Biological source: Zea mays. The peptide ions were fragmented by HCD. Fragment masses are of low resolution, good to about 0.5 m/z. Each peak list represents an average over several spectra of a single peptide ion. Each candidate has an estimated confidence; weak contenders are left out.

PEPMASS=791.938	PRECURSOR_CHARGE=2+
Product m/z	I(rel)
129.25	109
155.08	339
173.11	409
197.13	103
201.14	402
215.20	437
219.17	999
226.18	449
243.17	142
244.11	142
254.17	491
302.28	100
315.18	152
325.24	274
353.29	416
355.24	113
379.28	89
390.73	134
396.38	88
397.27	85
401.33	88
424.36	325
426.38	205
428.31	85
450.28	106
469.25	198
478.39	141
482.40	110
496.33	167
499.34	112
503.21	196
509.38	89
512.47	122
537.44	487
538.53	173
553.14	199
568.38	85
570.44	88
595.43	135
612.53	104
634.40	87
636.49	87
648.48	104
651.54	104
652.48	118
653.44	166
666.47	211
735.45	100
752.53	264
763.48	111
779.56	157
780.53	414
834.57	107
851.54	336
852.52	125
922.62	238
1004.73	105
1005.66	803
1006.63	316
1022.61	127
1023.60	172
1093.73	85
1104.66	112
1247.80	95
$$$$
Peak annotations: y2 +TV (219.17); b2 +EL (243.17); b5 +PGV (496.33); b6 +V (595.43); b7 +A (666.47); b8 +L (779.56); b10 +NE (1022.61); b11 +A (1093.73); y4-H2O (401.33); b4-H2O (379.28); b5-H2O (478.39); b7-H2O (648.48); b10-H2O (1004.73); b13-H2O (1247.80); a2 (215.20)
Matches: {"ELPGVVALNEAATVTV": 0.99}
Formula: C70H119N17O24 | Calculated monoisotopic mass: 1581.8614 Da | Share of listed intensity explained: 23% | Bonds covered: 8 of 15 | Order not fixed by the main ion series: E1-L2, P3-V5, N9-E10, A12-V14, T15-V16